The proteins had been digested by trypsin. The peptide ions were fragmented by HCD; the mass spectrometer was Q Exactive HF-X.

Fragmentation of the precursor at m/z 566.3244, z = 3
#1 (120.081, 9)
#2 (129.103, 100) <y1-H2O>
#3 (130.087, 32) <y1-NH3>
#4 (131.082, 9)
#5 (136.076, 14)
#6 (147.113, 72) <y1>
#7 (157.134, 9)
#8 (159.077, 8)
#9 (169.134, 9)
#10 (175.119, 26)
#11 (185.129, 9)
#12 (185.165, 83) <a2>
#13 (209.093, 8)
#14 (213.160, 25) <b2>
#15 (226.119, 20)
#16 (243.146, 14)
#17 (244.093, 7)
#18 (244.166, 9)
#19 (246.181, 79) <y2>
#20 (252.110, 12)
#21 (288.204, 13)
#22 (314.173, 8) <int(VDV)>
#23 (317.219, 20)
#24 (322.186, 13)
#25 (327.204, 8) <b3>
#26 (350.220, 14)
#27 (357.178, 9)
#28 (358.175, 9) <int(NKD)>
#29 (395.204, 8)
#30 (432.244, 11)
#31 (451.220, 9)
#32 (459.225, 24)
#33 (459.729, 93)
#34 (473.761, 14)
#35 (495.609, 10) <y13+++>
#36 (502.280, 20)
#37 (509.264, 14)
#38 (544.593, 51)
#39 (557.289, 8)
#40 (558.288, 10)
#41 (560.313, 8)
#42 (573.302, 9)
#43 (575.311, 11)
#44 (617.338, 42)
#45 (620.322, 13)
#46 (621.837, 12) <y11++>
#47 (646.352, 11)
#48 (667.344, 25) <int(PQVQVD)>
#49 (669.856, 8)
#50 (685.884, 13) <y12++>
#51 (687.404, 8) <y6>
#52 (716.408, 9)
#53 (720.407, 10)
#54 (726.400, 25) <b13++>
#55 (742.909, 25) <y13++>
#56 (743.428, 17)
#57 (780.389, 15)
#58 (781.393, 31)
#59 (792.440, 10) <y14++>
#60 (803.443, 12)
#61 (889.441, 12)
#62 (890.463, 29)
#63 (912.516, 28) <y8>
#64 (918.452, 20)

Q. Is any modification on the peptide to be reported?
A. The answer is no.

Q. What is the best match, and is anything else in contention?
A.
1. IVNKDSKPQVQVDVK - 0.99